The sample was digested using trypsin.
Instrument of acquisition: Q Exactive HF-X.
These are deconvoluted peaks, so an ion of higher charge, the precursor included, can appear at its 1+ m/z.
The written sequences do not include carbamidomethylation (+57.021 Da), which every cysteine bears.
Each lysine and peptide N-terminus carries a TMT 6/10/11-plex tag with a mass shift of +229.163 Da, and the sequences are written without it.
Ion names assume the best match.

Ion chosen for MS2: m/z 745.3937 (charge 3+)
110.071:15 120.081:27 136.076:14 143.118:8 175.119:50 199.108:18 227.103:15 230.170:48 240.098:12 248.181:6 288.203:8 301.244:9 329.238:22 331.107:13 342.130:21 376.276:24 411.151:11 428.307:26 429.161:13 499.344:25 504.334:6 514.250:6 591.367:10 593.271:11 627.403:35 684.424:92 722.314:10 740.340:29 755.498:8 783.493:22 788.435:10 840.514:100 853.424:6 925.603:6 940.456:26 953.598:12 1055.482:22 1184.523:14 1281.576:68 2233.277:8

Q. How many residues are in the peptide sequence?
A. Its length is 19 residues.

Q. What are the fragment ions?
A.
175.119  y_1
593.271  y_5
740.340  y_6
853.424  y_7
940.456  y_8
1055.482  y_9
1184.523  y_10
1281.576  y_11
329.238  b_1
428.307  b_2
499.344  b_3
627.403  b_4
684.424  b_5
783.493  b_6
840.514  b_7
953.598  b_8
301.244  a_1
755.498  a_6
925.603  a_8
199.108  int PE-CO
227.103  int PE
342.130  int PED
429.161  int PEDS
120.081  imm(F)
230.170  cleaved tag

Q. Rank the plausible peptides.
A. VVAQGVGIPEDSIFTMADR
Certainty: 0.99

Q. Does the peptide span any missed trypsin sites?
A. No missed cleavages.

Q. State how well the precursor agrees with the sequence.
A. The calculated value is m/z 745.3945, and the resulting error is -1.0 ppm.

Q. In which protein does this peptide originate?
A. Protein AMBP (AMBP, P02760), residues 167 to 185.

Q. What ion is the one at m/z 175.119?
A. The peak at m/z 175.119 is y_1: the last residue (R), charge 1+.